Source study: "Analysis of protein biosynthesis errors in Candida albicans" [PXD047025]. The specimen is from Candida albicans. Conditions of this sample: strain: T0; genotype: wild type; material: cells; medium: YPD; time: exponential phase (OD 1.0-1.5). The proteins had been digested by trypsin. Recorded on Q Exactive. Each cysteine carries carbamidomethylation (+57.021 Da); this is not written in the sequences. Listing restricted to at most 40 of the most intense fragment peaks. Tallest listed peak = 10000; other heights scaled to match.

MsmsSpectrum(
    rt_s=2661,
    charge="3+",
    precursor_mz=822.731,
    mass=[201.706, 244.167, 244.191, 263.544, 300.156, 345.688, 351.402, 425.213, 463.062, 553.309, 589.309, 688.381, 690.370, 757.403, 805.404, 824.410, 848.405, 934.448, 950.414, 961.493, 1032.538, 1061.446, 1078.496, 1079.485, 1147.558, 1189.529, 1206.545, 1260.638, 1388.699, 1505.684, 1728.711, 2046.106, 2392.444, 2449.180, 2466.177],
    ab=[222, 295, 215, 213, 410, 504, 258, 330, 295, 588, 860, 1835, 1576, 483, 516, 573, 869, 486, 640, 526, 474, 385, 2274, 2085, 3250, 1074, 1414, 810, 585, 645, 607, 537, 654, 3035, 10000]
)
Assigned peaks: 553.309: y4, 690.370: y5 +H, 345.688: y5²⁺, 805.404: y6 +D, 934.448: y7 +E, 1078.496: y9 +GS, 1206.545: y10 +Q, 1505.684: y13 +ADL, 589.309: b5, 688.381: b6 +V, 848.405: b7 +C, 961.493: b8 +L, 1032.538: b9 +A, 1147.558: b10 +D, 1260.638: b11 +L, 1388.699: b12 +Q, 1061.446: y9-NH3, 1189.529: y10-NH3, 2466.177: precursor, 300.156: int LAD
Proposed peptide: GRVFEVCLADLQGSEDHSYRK
Confidence: high
Formula: C105H164N32O35S; Monoisotopic mass: 2465.1758 Da; Share of listed intensity explained: 74%; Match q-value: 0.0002; Measured neutral mass: 2465.171 Da; Residues the ladder does not order: G1-E5, G13-S14, S18-K21